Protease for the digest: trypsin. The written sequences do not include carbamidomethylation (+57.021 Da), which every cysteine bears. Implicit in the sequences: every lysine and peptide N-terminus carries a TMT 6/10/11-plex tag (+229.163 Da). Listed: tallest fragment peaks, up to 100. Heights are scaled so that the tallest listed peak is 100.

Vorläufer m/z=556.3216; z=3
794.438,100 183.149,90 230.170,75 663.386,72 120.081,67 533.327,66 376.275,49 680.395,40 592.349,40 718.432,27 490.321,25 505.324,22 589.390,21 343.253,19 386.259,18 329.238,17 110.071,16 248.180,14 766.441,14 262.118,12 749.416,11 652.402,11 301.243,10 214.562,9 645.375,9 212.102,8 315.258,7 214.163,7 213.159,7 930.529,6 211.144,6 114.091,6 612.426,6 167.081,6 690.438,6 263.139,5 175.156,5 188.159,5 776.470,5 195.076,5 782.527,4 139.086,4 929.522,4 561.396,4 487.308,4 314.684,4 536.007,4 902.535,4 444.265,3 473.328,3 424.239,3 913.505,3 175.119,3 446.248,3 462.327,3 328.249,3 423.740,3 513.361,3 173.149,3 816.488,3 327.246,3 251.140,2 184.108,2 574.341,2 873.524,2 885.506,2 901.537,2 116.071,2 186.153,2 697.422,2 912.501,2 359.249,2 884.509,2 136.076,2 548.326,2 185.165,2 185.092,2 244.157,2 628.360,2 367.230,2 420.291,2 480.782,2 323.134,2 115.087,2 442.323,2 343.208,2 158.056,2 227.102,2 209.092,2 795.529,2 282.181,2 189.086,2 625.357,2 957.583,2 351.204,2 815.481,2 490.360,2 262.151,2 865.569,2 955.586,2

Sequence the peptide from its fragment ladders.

The precursor ion (m/z 556.3216, charge 3+) has a neutral mass of 1665.943 Da.

The y series goes from the C-terminus, and its starting value is water plus a proton (19.018):
y1 376.275: +357.257 = K(+229.16)
y3 592.349: +216.074 = tentatively D + T, or E + S, order unknown
y4 663.386: +71.037 = A
y5 776.470: +113.084 = L/I
y6 873.524: +97.054 = P
Remaining mass between the last y ion and MH+: 793.43 = an unassigned stretch

b series from the N-terminal end, starting value H+ (1.007):
b1 329.238: +328.231 = V with the terminal +229.16
b2 386.259: +57.021 = G
b3 533.327: +147.068 = F
b4 680.395: +147.068 = F
b5 794.438: +114.043 = N

These singly charged ions give only part of the sequence: VGFFNPLA<216.074>K. Any L could be I.

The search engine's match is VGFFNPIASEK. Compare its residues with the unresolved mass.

216.074: SE, 216.075 by calculation
Whole peptide: calculated 1665.950 Da, measured 1665.943.

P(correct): 99%
Identified fragments: 120.08 is immonium F, 183.15 is internal PI-CO, 184.11 is internal NP-CO, 211.14 is internal PI, 212.10 is internal NP, 230.17 is intact tag, 244.16 is y2-H2O++, 262.12 is internal FN, 282.18 is internal PIA, 301.24 is a1, 329.24 is b1, 359.25 is y1-NH3, 376.28 is y1, 386.26 is b2, 487.31 is y2-H2O, 533.33 is b3, 574.34 is y3-H2O, 592.35 is y3, 645.38 is y4-H2O, 652.40 is a4, 663.39 is y4, 680.40 is b4, 766.44 is a5, 776.47 is y5, 794.44 is b5, 873.52 is y6